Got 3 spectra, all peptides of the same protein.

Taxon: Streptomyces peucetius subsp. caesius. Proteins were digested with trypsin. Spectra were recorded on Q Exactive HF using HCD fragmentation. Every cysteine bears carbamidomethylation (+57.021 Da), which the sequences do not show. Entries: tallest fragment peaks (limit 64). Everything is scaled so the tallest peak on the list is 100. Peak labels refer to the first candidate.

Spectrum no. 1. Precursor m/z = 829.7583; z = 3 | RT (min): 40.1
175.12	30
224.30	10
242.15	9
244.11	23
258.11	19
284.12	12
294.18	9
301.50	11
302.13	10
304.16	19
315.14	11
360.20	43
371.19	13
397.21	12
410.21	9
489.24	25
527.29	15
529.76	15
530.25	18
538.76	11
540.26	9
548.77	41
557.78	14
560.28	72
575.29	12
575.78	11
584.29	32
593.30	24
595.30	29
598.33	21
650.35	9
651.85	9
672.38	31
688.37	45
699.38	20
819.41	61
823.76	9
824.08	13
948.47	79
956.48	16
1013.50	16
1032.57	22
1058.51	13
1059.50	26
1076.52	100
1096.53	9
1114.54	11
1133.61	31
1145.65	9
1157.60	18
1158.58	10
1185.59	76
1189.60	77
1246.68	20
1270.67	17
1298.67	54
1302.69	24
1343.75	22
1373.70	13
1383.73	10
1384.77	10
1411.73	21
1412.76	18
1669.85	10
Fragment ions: {"175.12": "y1", "242.15": "int IQ", "258.11": "int QE", "284.12": "int EAT-H2O", "302.13": "int EAT", "360.20": "y3", "371.19": "int IQE", "410.21": "y7++", "489.24": "y4", "527.29": "b4", "529.76": "y9-H2O++", "530.25": "y9-NH3++", "538.76": "y9++", "548.77": "b10-H2O++", "557.78": "b10++", "560.28": "y5", "584.29": "b11-H2O++", "593.30": "b11++", "595.30": "y10++", "598.33": "b5", "651.85": "y11++", "688.37": "y6", "699.38": "b6", "819.41": "y7", "823.76": "precursor-H2O+++", "824.08": "precursor-NH3+++", "956.48": "b8", "1013.50": "b9", "1058.51": "y9-H2O", "1059.50": "y9-NH3", "1076.52": "y9", "1096.53": "b10-H2O", "1114.54": "b10", "1157.60": "a11", "1185.59": "b11", "1189.60": "y10", "1270.67": "a12", "1298.67": "b12", "1302.69": "y11"}
Putative IDs:
  LRQEATEQGTAIIQEMKAEGQR | 99%

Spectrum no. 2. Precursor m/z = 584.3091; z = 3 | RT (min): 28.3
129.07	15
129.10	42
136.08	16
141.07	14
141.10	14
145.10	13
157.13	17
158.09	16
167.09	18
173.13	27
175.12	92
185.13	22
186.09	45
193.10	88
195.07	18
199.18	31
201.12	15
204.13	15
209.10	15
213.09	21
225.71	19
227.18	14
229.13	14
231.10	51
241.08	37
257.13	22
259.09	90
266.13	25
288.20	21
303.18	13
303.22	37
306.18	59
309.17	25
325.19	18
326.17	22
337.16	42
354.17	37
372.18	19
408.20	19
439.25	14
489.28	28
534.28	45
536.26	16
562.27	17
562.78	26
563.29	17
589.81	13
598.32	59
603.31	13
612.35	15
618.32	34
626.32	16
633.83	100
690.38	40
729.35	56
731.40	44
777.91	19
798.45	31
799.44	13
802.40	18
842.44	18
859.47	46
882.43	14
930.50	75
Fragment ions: {"129.07": "int AG", "129.10": "y1-H2O", "157.13": "int IA-CO", "185.13": "int IA", "199.18": "int II-CO", "209.10": "int HA", "227.18": "int II", "231.10": "a2", "241.08": "b2-H2O", "259.09": "b2", "266.13": "int AGH", "303.22": "y2", "337.16": "int HAQ", "354.17": "b3-H2O", "372.18": "b3", "489.28": "y4", "534.28": "y9++", "589.81": "y11-NH3++", "598.32": "y11++", "618.32": "y5", "633.83": "y12++", "690.38": "y13++", "731.40": "y6", "842.44": "y7-NH3", "859.47": "y7", "930.50": "y8"}
Putative IDs:
  EEIIAAGHAQIEADRK | 85%
  EEIIAAGHAQLEADRK | 15%
I/L variants: identical fragment masses.
Apparently also in the isolation window: GGAALSVAHVTGK (2+, m/z 584.33): b3 186.09, y2 204.13, b4 257.13, y6 612.35, y8 798.45

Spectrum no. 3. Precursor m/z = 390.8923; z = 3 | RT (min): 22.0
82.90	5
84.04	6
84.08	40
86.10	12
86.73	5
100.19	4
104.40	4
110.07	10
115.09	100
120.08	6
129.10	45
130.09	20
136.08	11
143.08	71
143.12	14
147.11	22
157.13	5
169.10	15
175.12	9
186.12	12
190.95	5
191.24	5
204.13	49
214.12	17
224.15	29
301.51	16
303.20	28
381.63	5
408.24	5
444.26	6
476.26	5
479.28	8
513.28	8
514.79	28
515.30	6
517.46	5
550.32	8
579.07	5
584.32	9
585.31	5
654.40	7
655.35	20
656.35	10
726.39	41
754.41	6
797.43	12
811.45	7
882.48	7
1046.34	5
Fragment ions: {"84.04": "Imm-Q-NH3", "84.08": "Imm-K-NH3", "86.10": "Imm-L/I", "115.09": "a2", "129.10": "y1-H2O", "130.09": "y1-NH3", "143.08": "b2", "147.11": "y1", "186.12": "a3", "204.13": "y2", "214.12": "b3", "303.20": "y3", "408.24": "y7++", "479.28": "y9++", "513.28": "int LRQD", "514.79": "y10++", "550.32": "y11++"}
Putative IDs:
  AAAAALRQDVGK | 99%

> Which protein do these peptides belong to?
ATP synthase subunit b (atpF, A0ABY6IEN9).

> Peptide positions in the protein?
LRQEATEQGTAIIQEMKAEGQR (91-112), EEIIAAGHAQIEADRK (115-130), AAAAALRQDVGK (131-142).

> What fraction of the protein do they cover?
50/184 residues (27%).